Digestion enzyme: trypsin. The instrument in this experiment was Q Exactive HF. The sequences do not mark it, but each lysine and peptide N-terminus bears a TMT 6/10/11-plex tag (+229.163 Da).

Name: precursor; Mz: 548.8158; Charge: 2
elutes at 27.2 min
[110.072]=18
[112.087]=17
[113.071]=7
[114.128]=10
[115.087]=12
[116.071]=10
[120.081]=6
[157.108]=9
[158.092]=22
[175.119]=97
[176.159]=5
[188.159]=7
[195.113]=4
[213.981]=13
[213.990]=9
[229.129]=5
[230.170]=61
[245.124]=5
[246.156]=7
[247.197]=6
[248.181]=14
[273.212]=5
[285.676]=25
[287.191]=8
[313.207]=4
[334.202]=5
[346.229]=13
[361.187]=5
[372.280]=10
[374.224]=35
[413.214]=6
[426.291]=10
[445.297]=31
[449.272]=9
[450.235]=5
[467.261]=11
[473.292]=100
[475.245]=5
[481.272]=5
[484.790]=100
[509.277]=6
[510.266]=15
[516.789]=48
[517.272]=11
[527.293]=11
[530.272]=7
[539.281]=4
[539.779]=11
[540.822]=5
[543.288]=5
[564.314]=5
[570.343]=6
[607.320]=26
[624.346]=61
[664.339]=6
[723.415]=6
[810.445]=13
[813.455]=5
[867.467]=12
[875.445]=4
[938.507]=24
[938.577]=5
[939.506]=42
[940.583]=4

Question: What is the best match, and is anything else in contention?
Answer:
  GSVPPPSAR	firm

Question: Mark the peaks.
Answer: 112.09: imm(R-NH3) | 157.11: y1-H2O | 158.09: y1-NH3 | 175.12: y1 | 195.11: internal PP | 229.13: y2-NH3 | 230.17: intact tag | 246.16: y2 | 287.19: b1 | 346.23: a2 | 374.22: b2 | 413.21: y4-NH3 | 445.30: a3 | 450.24: internal PPPSA | 473.29: b3 | 510.27: y5-NH3 | 527.29: y5 | 570.34: b4 | 607.32: y6-NH3 | 624.35: y6 | 723.42: y7 | 810.45: y8

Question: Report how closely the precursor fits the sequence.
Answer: The calculated value is m/z 548.8193, and the resulting error is -6.3 ppm.

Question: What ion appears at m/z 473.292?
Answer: Ion b3 is the peak at m/z 473.292: the first 3 residues (GSV), charge 1+.

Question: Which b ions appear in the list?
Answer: b1, b2, b3 and b4.

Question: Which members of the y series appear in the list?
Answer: y1, y2, y5, y6, y7 and y8.